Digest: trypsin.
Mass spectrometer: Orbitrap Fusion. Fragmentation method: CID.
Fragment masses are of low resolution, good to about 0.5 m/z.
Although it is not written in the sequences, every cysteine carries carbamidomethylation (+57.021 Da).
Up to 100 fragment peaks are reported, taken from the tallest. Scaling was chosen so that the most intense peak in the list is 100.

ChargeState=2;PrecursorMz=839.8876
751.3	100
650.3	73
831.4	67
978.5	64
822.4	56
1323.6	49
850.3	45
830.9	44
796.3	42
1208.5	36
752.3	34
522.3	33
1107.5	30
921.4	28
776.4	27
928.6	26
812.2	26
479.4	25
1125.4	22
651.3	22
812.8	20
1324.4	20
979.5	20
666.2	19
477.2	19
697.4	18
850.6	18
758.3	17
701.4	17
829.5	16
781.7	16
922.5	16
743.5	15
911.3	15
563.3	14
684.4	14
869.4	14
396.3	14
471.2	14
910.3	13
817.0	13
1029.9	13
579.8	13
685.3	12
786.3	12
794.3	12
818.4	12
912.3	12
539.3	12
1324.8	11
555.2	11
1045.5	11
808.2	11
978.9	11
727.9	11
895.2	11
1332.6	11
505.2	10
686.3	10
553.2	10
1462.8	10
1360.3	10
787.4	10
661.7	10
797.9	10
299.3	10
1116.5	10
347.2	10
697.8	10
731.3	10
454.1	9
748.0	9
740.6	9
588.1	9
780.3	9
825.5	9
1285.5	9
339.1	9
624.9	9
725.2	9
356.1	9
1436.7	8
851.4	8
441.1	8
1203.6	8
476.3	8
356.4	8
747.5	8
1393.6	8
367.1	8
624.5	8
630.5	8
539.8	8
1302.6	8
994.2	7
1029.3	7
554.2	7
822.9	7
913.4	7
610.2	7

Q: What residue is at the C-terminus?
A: That is lysine (K).

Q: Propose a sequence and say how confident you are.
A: NAGLDTEGAVTSSEEAK - firm

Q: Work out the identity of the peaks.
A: 339.1 = b4-NH3 | 347.2 = y3 | 356.1 = b4 | 454.1 = b5-NH3 | 471.2 = b5 | 476.3 = y4 | 555.2 = b6-NH3 | 563.3 = y5 | 650.3 = y6 | 651.3 = y6 13C | 684.4 = b7-NH3 | 701.4 = b7 | 747.5 = y15 2+ | 751.3 = y7 | 752.3 = y7 13C | 758.3 = b8 | 829.5 = b9 | 830.9 = precursor-H2O 2+ | 850.3 = y8 | 921.4 = y9 | 922.5 = y9 13C | 978.5 = y10 | 1029.3 = b11 | 1107.5 = y11 | 1116.5 = b12 | 1203.6 = b13 | 1208.5 = y12 | 1323.6 = y13 | 1332.6 = b14 | 1436.7 = y14

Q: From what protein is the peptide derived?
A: Uncharacterized protein (AB1Y20_013937, A0AB34IFW1), residues 123 to 139.